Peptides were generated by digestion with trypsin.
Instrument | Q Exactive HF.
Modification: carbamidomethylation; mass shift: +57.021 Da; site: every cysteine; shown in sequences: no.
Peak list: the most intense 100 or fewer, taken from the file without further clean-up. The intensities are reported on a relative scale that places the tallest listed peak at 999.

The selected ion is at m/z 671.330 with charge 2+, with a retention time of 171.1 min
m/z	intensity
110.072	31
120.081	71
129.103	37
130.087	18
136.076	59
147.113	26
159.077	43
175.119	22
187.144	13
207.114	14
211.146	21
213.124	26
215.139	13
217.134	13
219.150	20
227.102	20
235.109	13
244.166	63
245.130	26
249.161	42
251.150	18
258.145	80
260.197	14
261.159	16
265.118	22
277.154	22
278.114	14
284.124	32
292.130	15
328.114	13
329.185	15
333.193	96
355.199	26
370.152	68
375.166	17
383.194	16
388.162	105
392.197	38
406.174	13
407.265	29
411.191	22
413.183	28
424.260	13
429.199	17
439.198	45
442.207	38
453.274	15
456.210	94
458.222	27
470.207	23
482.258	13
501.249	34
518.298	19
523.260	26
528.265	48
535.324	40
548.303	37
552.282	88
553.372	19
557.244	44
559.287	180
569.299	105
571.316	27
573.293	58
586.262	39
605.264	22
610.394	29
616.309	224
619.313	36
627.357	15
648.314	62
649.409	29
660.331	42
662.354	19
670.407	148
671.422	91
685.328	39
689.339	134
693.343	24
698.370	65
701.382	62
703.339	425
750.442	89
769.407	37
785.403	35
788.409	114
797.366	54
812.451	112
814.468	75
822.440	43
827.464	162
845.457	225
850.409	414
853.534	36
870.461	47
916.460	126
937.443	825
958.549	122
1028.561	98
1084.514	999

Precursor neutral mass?
By the relation M = (m/z − 1.00728) × 2, M is 1340.645 Da.

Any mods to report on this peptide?
No.

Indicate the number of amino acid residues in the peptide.
A total of 12 residues.

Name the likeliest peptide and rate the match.
TGVFSFSGPEWK
Conf.: 99%
Other candidates: n/a

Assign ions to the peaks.
y1 at 147.113, y2 at 333.193, y4 at 559.287, y5 at 616.309, y6 at 703.339, y7 at 850.409, y8 at 937.443, y9 at 1084.514, b2 at 159.077, b3 at 258.145, y1-H2O at 129.103, y1-NH3 at 130.087, y6-H2O at 685.328, internal FS-CO at 207.114, internal PE at 227.102, internal FS at 235.109, internal GPE at 284.124, internal FSG at 292.130, internal PEW at 413.183, internal GPEW at 470.207, imm. F at 120.081

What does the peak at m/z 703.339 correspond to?
mz=703.339; ion=y6; description=the last 6 residues (SGPEWK), charge 1+

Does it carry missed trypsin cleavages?
There are none.